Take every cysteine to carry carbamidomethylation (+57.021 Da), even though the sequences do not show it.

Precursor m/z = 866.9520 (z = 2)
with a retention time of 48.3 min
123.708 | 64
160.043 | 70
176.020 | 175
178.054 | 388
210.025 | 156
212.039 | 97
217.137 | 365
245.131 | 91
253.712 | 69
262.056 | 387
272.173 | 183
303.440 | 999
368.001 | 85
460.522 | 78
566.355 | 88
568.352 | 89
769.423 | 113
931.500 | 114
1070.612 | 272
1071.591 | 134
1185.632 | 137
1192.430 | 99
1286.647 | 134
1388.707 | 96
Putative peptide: MLTTTDTSLNSPAKPR [90%]
PTMs: none
Chemical formula: C72H125N21O26S
Monoisotopic mass: 1731.8825 Da
Share of listed intensity explained: 31%
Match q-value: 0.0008
Neutral mass: 1731.889 Da
Order taken from the database: M1-L2, T7-L9, N10-S11, P12-K14, P15-R16
Labelled peaks: 217.14 is a2 | 245.13 is b2 | 272.17 is y2 | 568.35 is y5 | 769.42 is y7 | 1070.61 is y10 | 1185.63 is y11 | 1286.65 is y12

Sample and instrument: Sample: Drosophila virilis. Enzyme used for proteolysis: trypsin. MS/MS on Q Exactive HF, fragmentation by HCD.